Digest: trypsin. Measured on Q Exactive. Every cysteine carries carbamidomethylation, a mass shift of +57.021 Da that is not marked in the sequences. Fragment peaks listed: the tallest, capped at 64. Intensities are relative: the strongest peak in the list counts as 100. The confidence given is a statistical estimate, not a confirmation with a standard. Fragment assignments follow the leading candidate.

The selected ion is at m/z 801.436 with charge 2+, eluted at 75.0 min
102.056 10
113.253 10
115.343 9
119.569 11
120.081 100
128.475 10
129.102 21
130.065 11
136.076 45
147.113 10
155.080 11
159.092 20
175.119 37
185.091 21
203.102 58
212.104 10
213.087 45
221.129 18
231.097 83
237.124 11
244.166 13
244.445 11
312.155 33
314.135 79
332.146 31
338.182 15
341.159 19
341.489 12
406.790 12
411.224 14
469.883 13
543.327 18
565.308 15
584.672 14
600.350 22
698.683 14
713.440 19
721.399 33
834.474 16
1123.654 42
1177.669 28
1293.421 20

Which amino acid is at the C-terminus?
Lysine (K).

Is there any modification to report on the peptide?
No reportable modification.

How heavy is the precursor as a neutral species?
The value is 1600.857 Da, the product of (m/z − 1.00728) and 2.

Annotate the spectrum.
147.113 = y1+, 543.327 = y4+, 600.350 = y5+, 713.440 = y6+, 1123.654 = y10+, 231.097 = b2+, 332.146 = b3+, 129.102 = y1-H2O+, 213.087 = b2-H2O+, 314.135 = b3-H2O+, 203.102 = a2+, 155.080 = int(GP), 312.155 = int(PDV), 341.159 = int(GPW), 411.224 = int(PDVV), 102.056 = immonium E, 120.081 = immonium F, 159.092 = immonium W

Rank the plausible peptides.
TETFPDVVIGPWLK 99%

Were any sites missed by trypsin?
There are none.

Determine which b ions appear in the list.
b2 and b3.

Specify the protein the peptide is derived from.
Carbohydrate ABC transporter substrate-binding protein (FUT82_11710, A0AAE6M941, Treponema phagedenis), residues 69 to 82; the same sequence is also encoded elsewhere (other genes: 1).

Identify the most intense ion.
That's immonium F at m/z 120.081, in other words the immonium ion of phenylalanine.